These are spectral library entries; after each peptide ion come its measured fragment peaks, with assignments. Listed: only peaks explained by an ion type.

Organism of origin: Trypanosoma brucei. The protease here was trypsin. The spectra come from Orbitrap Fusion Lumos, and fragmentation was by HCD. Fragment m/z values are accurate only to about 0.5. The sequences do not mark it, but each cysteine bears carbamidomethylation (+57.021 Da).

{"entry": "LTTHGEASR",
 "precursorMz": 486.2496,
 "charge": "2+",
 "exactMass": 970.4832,
 "peak_list": {"110.07": [29, "immonium H"],"175.07": [11, "y1"],"187.14": [12, "a2"],"197.14": [13, "b2-H2O"],"215.20": [8, "b2"],"298.19": [5, "b3-H2O"],"328.77": [100, "y6^2+"],"333.27": [16, "y3"],"370.34": [16, "y7-H2O^2+"],"379.36": [33, "y7^2+"],"429.86": [27, "y8^2+"],"453.31": [4, "b4"],"462.24": [8, "y4"],"519.30": [88, "y5"],"520.29": [18, "y5 13C"],"656.31": [41, "y6"],"657.37": [11, "y6 13C"],"757.39": [31, "y7"],"758.40": [14, "y7 13C"],"858.48": [8, "y8"],"859.45": [4, "y8 13C"]}}
Certainty: high

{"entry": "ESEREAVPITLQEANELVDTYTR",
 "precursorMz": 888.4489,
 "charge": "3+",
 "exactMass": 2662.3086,
 "peak_list": {"175.10": [11, "y1"],"276.16": [10, "y2"],"449.83": [13, "b8^2+"],"540.35": [30, "y4"],"556.93": [11, "b10^2+"],"655.34": [37, "y5"],"656.33": [15, "y5 13C"],"702.36": [11, "b6"],"754.45": [34, "y6"],"755.42": [16, "y6 13C"],"773.47": [17, "a7 or y20^3+"],"783.41": [14, "b7-H2O"],"801.44": [100, "b7"],"802.44": [42, "b7 13C"],"867.50": [35, "y7"],"868.49": [12, "y7 13C"],"983.56": [11, "a9"],"996.61": [25, "y8"],"997.53": [11, "y8 13C"],"1011.61": [25, "b9"],"1012.61": [14, "b9 13C"],"1094.59": [17, "b10-H2O"],"1110.58": [33, "y9"],"1111.64": [20, "y9 13C"],"1112.61": [26, "b10"],"1113.56": [14, "b10 13C"],"1181.66": [31, "y10"],"1182.62": [24, "y10 13C"],"1225.71": [19, "b11"],"1226.72": [11, "b11 13C"],"1310.72": [24, "y11"],"1311.73": [20, "y11 13C"],"1353.89": [9, "b12"],"1421.74": [9, "y12-NH3"],"1438.73": [18, "y12"],"1439.74": [13, "y12 13C"]}}
Certainty: high

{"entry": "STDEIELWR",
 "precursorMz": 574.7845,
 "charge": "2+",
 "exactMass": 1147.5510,
 "peak_list": {"161.15": [49, "a2"],"171.14": [45, "b2-H2O"],"175.19": [55, "y1"],"189.14": [43, "b2"],"286.18": [39, "b3-H2O"],"361.23": [28, "y2"],"433.25": [27, "b4"],"474.30": [54, "y3"],"528.31": [36, "b5-H2O"],"546.39": [51, "b5"],"603.40": [92, "y4"],"604.34": [30, "y4 13C"],"716.49": [79, "y5"],"717.47": [30, "y5 13C"],"845.53": [47, "y6"],"960.54": [100, "y7"],"961.56": [60, "y7 13C"]}}
Certainty: high

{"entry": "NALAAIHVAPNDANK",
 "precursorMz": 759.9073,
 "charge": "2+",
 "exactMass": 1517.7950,
 "peak_list": {"129.18": [66, "y1-H2O"],"147.16": [25, "y1"],"158.10": [49, "a2"],"186.19": [76, "b2"],"261.20": [36, "y2"],"299.21": [77, "b3"],"332.21": [26, "y3"],"353.19": [26, "b4-NH3"],"370.25": [47, "b4"],"413.23": [18, "a5"],"424.24": [28, "b5-NH3"],"441.30": [54, "b5"],"442.21": [19, "b5 13C"],"483.35": [32, "y9^2+"],"554.41": [19, "b6"],"641.40": [23, "y6-NH3"],"658.40": [100, "y6"],"659.42": [32, "y6 13C"],"667.48": [17, "y13^2+"],"691.44": [40, "b7"],"729.41": [93, "y7"],"730.42": [33, "y7 13C"],"790.56": [30, "b8"],"828.48": [49, "y8"],"829.47": [15, "y8 13C"],"861.57": [28, "b9"],"965.56": [76, "y9"],"966.54": [40, "y9 13C"],"1078.65": [26, "y10"],"1149.69": [23, "y11"],"1220.70": [29, "y12"],"1221.67": [17, "y12 13C"]}}
Certainty: high

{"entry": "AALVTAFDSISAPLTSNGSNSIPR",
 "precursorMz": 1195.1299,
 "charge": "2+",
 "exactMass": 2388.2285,
 "peak_list": {"256.15": [23, "b3"],"272.14": [27, "y2"],"327.25": [7, "a4"],"355.24": [7, "b4"],"367.26": [8, "y3-H2O"],"385.28": [9, "y3"],"428.24": [10, "a5"],"438.35": [11, "b5-H2O"],"456.32": [10, "b5"],"509.27": [14, "b6-H2O"],"527.30": [9, "b6"],"674.35": [8, "b7"],"730.46": [7, "y7"],"789.43": [5, "b8"],"844.48": [6, "y8"],"858.46": [8, "b9-H2O"],"931.56": [12, "y9"],"932.62": [5, "y9 13C"],"971.46": [4, "b10-H2O"],"1032.49": [9, "y10"],"1033.48": [7, "y10 13C"],"1225.75": [7, "y12-NH3"],"1242.72": [100, "y12"],"1243.71": [55, "y12 13C"],"1313.80": [33, "y13"],"1314.76": [19, "y13 13C"],"1400.79": [77, "y14"],"1401.75": [47, "y14 13C"],"1513.90": [14, "y15"],"1514.91": [8, "y15 13C"],"1600.96": [20, "y16"],"1601.95": [18, "y16 13C"],"1715.93": [16, "y17"],"1716.97": [15, "b18"],"1863.14": [12, "y18"],"1864.07": [12, "y18 13C"],"1934.07": [5, "y19"],"1935.09": [7, "y19 13C"]}}
Certainty: high

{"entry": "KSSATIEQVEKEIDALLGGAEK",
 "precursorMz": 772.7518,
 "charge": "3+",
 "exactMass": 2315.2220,
 "peak_list": {"216.18": [21, "b2"],"276.17": [22, "y2"],"329.17": [20, "y3-H2O"],"347.23": [24, "y3"],"357.20": [20, "b4-NH3"],"404.26": [31, "y4"],"461.25": [81, "y5"],"462.32": [20, "y5 13C"],"570.32": [18, "b6-H2O"],"571.31": [24, "b6-NH3 or y16-H2O^3+"],"574.34": [58, "y6"],"575.32": [20, "y6 13C"],"588.39": [30, "b6"],"622.60": [34, "y12^2+"],"657.65": [26, "b19^3+ or b12-NH3^2+"],"665.76": [31, "b12^2+"],"687.50": [38, "y7"],"717.54": [31, "b7"],"722.61": [22, "b13^2+"],"758.53": [60, "y8"],"759.48": [26, "y8 13C"],"800.74": [19, "y15^2+"],"845.53": [34, "b8"],"846.49": [22, "b8 13C"],"865.15": [24, "y16^2+"],"871.85": [18, "b16^2+"],"873.59": [80, "y9"],"874.60": [34, "y9 13C"],"921.73": [24, "y17^2+"],"944.59": [29, "b9"],"945.58": [20, "b9 13C"],"971.92": [18, "y18^2+"],"986.65": [61, "y10"],"987.63": [35, "y10 13C"],"1007.77": [22, "y19^2+"],"1051.35": [48, "y20^2+"],"1073.58": [43, "b10"],"1074.63": [26, "b10 13C"],"1085.95": [24, "b21^2+ or y21-H2O^2+"],"1094.89": [100, "y21^2+"],"1115.67": [86, "y11"],"1116.65": [45, "y11 13C"],"1243.76": [38, "y12"],"1244.72": [28, "y12 13C"],"1372.77": [37, "y13"],"1373.84": [30, "y13 13C"],"1471.85": [18, "y14"]}}
Certainty: high